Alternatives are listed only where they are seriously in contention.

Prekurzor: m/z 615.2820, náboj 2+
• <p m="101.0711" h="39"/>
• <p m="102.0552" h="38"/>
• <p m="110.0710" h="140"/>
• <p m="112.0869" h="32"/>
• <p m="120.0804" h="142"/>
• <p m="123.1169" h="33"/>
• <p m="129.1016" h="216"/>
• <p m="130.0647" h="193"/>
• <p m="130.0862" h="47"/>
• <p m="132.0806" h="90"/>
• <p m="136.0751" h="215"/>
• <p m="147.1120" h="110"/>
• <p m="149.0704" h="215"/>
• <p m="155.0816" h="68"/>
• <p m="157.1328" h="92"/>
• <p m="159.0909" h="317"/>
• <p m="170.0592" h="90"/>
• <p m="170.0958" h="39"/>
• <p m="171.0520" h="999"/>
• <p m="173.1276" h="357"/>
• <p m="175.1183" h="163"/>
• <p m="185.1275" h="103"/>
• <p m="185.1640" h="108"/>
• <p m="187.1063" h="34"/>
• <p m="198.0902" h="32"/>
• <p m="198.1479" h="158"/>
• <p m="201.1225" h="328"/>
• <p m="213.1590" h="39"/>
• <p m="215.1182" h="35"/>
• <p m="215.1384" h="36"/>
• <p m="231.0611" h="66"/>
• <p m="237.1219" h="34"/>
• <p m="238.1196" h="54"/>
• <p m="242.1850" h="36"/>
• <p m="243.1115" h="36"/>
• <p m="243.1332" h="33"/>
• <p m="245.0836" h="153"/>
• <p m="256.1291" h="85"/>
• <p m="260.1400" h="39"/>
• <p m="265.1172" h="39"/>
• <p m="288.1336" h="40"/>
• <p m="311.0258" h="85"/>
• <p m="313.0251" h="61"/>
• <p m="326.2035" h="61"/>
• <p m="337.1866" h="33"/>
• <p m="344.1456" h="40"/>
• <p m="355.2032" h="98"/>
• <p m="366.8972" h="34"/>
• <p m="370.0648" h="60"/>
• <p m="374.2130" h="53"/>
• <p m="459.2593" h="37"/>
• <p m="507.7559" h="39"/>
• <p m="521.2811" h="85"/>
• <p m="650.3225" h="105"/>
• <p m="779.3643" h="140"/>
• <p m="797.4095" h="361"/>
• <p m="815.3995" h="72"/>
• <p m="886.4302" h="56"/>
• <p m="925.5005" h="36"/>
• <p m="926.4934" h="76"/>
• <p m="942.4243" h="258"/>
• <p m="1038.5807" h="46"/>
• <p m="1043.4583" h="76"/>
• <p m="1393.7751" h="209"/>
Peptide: WTYEEFAQR
Probability correct: 99%
Mods: none | Backbone bonds with an ion: 6 of 8 | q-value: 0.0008
What each peak is:
| m/z | ion |
|---|---|
| 175.1183 | y1 |
| 374.2130 | y3 |
| 521.2811 | y4 |
| 650.3225 | y5 |
| 779.3643 | y6 |
| 942.4243 | y7 |
| 288.1336 | b2 |
| 260.1400 | a2 |
| 101.0711 | Q immonium |
| 102.0552 | E immonium |
| 112.0869 | R-NH3 immonium |
| 120.0804 | F immonium |
| 136.0751 | Y immonium |
| 159.0909 | W immonium |

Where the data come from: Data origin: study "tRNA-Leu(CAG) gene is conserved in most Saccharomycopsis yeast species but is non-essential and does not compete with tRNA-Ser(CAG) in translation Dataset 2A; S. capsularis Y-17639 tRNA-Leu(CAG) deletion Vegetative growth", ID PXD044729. The sample was prepared from Saccharomycopsis capsularis. Conditions of this sample: strain: NRRL Y-17639; genotype: tRNA-Leu(CAG) deletion; material: cells; medium: YPD agar; time: 3 days vegetative growth. The protease used was trypsin. Instrument for these spectra: Q Exactive. Note that fragments of known charge are reported as if singly charged.